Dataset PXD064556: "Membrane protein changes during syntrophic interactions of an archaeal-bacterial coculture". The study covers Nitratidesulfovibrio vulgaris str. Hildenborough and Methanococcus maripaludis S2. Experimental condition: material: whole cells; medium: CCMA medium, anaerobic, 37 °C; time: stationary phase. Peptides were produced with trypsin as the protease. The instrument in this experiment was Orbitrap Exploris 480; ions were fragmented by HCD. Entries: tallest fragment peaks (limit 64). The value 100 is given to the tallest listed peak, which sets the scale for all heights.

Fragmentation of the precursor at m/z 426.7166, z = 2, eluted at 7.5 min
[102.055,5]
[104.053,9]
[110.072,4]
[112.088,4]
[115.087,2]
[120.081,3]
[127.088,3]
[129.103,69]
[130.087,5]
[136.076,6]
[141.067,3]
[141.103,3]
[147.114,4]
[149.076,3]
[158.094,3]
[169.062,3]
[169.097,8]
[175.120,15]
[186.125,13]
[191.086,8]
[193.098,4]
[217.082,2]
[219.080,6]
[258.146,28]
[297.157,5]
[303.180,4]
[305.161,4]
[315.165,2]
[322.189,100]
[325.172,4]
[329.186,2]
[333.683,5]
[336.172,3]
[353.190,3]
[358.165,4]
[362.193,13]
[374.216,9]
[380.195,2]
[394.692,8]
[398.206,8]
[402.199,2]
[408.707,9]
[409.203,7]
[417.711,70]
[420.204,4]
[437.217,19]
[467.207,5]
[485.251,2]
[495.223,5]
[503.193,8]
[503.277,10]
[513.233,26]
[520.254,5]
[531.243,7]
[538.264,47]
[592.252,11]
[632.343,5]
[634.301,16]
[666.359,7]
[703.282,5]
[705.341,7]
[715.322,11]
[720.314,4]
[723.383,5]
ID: EGKTDFR
Confidence in the match: firm, 99%
Chemical formula: C36H57N11O13
Calculated mass: 851.4137 Da
Mass error: +5.8 ppm
Matched intensity: 55%
Bond coverage: 6 of 6
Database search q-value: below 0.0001
Protein match: Large ribosomal subunit protein uL18 (rpl18, Q6LXD4)
Location: 16-22
Organism: Methanococcus maripaludis
Measured neutral mass: 851.419 Da
Order not fixed by the main ion series: none
Explained peaks:
[102.055,5] a1
[104.053,9] unassigned
[110.072,4] unassigned
[112.088,4] imm(R-NH3)
[115.087,2] unassigned
[120.081,3] imm(F)
[127.088,3] unassigned
[129.103,69] unassigned
[130.087,5] unassigned
[136.076,6] unassigned
[141.067,3] unassigned
[141.103,3] unassigned
[147.114,4] unassigned
[149.076,3] unassigned
[158.094,3] y1-NH3
[169.062,3] b2-H2O
[169.097,8] unassigned
[175.120,15] y1
[186.125,13] int GK
[191.086,8] unassigned
[193.098,4] unassigned
[217.082,2] int TD
[219.080,6] unassigned
[258.146,28] unassigned
[297.157,5] b3-H2O
[303.180,4] unassigned
[305.161,4] y2-NH3
[315.165,2] b3
[322.189,100] y2
[325.172,4] y5-NH3²⁺
[329.186,2] unassigned
[333.683,5] y5²⁺
[336.172,3] unassigned
[353.190,3] y6-H2O²⁺
[358.165,4] unassigned
[362.193,13] y6²⁺
[374.216,9] unassigned
[380.195,2] unassigned
[394.692,8] unassigned
[398.206,8] b4-H2O
[402.199,2] int GKTD
[408.707,9] unassigned
[409.203,7] unassigned
[417.711,70] prec-H2O²⁺
[420.204,4] unassigned
[437.217,19] y3
[467.207,5] unassigned
[485.251,2] unassigned
[495.223,5] unassigned
[503.193,8] unassigned
[503.277,10] unassigned
[513.233,26] b5-H2O
[520.254,5] y4-H2O
[531.243,7] b5
[538.264,47] y4
[592.252,11] unassigned
[632.343,5] unassigned
[634.301,16] unassigned
[666.359,7] y5
[703.282,5] unassigned
[705.341,7] unassigned
[715.322,11] unassigned
[720.314,4] unassigned
[723.383,5] y6